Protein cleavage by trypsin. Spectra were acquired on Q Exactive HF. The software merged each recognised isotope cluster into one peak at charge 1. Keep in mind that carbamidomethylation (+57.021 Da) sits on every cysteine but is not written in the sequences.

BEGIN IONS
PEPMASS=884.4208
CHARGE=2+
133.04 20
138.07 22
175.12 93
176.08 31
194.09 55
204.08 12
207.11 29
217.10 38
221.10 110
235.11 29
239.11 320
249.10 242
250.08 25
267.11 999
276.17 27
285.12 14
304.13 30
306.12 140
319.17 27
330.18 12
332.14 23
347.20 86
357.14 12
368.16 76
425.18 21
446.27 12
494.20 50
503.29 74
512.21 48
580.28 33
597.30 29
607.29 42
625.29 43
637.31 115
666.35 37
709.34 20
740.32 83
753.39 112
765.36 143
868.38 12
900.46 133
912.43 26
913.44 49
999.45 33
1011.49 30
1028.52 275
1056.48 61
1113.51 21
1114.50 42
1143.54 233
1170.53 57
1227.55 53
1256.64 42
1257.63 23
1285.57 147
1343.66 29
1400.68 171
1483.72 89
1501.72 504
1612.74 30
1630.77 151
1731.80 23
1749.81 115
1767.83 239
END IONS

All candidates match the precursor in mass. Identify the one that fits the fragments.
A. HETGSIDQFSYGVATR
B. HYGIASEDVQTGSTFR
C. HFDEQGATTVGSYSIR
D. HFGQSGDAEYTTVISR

Which one? A, HETGSIDQFSYGVATR.

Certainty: almost certain, 99%
Peak assignments: {"175.12": "y1", "207.11": "FS-28 internal", "217.10": "FS-18 internal", "235.11": "FS internal", "239.11": "a2", "249.10": "b2-18", "267.11": "b2", "276.17": "y2", "330.18": "y3-17", "347.20": "y3", "368.16": "b3", "425.18": "b4", "446.27": "y4", "494.20": "b5-18", "503.29": "y5", "512.21": "b5", "597.30": "a6", "607.29": "b6-18", "625.29": "b6", "666.35": "y6", "740.32": "b7", "753.39": "y7", "868.38": "b8", "900.46": "y8", "1011.49": "y9-17", "1028.52": "y9", "1143.54": "y10", "1343.66": "y12", "1400.68": "y13", "1483.72": "y14-18", "1501.72": "y14", "1630.77": "y15", "1767.83": "parent"}